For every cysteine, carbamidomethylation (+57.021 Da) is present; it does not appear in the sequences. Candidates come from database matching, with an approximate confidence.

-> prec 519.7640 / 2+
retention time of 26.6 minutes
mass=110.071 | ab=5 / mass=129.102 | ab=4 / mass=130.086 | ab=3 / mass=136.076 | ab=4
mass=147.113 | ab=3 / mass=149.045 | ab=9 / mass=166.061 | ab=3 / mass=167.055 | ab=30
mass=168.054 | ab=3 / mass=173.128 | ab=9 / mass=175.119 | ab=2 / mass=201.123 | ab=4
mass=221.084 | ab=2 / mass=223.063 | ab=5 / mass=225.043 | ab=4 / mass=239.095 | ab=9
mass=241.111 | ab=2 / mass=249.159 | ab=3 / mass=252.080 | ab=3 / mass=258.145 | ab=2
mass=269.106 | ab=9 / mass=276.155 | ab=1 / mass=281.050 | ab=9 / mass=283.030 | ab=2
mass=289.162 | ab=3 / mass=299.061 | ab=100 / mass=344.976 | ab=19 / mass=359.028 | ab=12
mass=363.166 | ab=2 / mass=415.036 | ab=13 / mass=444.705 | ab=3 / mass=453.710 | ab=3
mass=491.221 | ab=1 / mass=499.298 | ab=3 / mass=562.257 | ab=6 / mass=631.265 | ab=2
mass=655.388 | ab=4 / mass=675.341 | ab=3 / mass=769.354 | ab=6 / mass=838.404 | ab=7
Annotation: y1 175.119, y3 289.162, y5 491.221, y6 562.257, y7 675.341, y8 838.404, b2 201.123, a2 173.128, Y immonium 136.076
Assignment: TVYIASDGGR (90%)
Precursor error: -0.7 ppm
Backbone bonds with an ion: 6 of 9
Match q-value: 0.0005
From protein: DNA-directed RNA polymerase subunit beta (A0A0F7SXC6)
Position in protein: 640-649
Stretches of unproven order: T1-V2, S6-D7

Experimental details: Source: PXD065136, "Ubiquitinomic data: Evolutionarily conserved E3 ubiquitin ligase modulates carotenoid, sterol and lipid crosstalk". This one is from Phaffia rhodozyma. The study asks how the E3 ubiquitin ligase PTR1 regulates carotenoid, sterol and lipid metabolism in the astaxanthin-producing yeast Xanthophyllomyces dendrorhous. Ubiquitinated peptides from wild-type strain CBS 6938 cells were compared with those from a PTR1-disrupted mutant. Recorded for this sample: strain: CBS 6938; material: cells; time: 12 h culture; extract: K-ε-GG ubiquitin remnant peptide enrichment. Proteins were digested with trypsin. Note that the data were acquired on Q Exactive HF-X with HCD fragmentation.